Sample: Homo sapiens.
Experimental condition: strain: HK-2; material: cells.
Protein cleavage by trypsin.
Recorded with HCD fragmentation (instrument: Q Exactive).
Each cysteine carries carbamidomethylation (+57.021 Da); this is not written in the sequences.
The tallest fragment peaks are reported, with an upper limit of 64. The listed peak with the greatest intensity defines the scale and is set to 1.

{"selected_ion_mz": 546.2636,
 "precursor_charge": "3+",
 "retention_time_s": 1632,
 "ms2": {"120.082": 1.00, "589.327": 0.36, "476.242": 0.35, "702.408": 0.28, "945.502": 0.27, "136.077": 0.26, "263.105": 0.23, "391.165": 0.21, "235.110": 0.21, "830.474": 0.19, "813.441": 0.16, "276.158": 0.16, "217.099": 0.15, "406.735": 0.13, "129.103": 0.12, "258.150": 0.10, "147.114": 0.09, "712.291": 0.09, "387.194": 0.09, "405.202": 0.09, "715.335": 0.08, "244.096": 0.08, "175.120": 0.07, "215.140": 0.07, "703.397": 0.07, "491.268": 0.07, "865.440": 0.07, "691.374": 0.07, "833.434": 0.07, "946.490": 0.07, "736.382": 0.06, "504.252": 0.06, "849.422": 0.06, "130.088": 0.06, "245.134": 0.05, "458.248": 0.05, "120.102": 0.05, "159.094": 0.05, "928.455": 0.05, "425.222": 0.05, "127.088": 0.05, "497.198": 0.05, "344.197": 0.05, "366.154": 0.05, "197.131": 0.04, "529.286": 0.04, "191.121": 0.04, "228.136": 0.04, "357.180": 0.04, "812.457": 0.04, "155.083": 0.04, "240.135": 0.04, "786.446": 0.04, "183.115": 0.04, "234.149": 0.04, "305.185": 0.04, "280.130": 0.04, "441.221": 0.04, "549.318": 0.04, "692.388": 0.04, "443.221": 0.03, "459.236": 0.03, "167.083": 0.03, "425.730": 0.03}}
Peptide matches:
- HNNMTNYATVWASK (confidence 0.90)
Chemical formula: C71H105N21O22S; Theoretical neutral mass: 1635.7464 Da; Precursor mass error: +13.8 ppm; Share of listed intensity explained: 14%; Cleavages seen: 7 of 13; Protein: ATP-dependent RNA helicase A (DHX9, Q08211); Species: Homo sapiens; Observed mass: 1635.769 Da; Termini: one end was not made by the enzyme
Identified fragments: 129.10 y1-H2O, 130.09 y1-NH3, 136.08 imm. Y, 147.11 y1, 159.09 imm. W, 234.15 y2, 305.19 y3, 366.15 b3, 491.27 y4, 497.20 b4, 712.29 b6